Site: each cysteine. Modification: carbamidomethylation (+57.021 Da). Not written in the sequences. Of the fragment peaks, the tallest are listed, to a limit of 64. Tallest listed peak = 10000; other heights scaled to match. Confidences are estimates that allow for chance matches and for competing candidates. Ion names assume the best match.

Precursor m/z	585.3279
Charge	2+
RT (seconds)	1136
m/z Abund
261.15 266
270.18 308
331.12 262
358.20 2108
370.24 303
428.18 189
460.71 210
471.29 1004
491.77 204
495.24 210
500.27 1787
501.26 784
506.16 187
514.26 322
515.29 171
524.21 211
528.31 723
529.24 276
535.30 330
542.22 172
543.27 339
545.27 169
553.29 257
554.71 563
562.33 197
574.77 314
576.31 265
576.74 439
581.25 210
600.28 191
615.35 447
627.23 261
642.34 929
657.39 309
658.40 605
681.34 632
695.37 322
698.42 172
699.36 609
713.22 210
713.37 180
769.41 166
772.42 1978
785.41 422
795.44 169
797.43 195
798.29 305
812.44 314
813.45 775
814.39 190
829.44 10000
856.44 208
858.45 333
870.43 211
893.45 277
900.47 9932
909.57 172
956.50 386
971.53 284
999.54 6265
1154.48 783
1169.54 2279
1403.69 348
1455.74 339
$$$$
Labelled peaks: {"261.15": "y(2) +NK", "358.20": "y(3) +P", "471.29": "y(4) +L", "657.39": "y(6) +SV", "772.42": "y(7) +D", "829.44": "y(8) +G", "900.47": "y(9) +A", "999.54": "y(10) +V", "500.27": "y(10)++", "270.18": "b(3) +AVV", "699.36": "b(8)", "812.44": "b(9) +L", "681.34": "b(8)-H2O"}
Sequences that fit:
1. AVVAGDSVLPNK | confident, 99%
Modifications: none
Elemental formula: C51H88N14O17
Mass error: -3.4 ppm
Intensity explained: 66%
Cleavages seen: 8 of 11
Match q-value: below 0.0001
Protein's organism: Periconia digitata

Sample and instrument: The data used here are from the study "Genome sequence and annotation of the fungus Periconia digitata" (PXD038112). Species of origin: Periconia digitata. Protease for the digest: trypsin. The data come from timsTOF Pro.